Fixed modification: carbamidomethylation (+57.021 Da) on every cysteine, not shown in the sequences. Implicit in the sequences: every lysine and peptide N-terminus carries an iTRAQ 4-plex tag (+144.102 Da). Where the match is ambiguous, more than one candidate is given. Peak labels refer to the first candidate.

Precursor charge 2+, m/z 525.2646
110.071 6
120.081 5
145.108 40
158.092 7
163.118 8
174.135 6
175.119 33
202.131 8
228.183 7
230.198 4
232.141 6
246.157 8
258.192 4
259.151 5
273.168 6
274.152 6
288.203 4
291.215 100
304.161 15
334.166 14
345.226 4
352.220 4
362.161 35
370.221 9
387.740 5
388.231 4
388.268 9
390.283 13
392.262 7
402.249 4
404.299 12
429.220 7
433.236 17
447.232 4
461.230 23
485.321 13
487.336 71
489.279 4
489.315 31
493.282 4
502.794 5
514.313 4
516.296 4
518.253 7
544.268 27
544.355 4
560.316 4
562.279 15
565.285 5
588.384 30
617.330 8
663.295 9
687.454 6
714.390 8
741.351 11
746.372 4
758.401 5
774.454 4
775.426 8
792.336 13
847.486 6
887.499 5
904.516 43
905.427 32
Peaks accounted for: y1 at 175.119, y2 at 304.161, y5 at 663.295, y6 at 792.336, b1 at 258.192, b4 at 617.330, b5 at 746.372, y1-NH3 at 158.092, a1 at 230.198, intact tag at 145.108
ID: LETEEER
Posterior probability: 90%
Mods: only the fixed ones
Theoretical neutral mass: 1048.5159 Da
Precursor mass error: -1.1 ppm
Matched intensity: 17%
Protein match: Beta-adrenergic receptor kinase 1 (Grk2, Q99MK8)
Observed mass: 1048.515 Da

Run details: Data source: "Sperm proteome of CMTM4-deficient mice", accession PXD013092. The sample material stems from Mus musculus. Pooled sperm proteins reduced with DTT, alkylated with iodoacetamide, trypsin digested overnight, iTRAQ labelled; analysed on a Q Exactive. The sample: material: sperm; itraq mix: Cmtm4 knockout and wild type. For digestion, trypsin was used. Instrument | Q Exactive.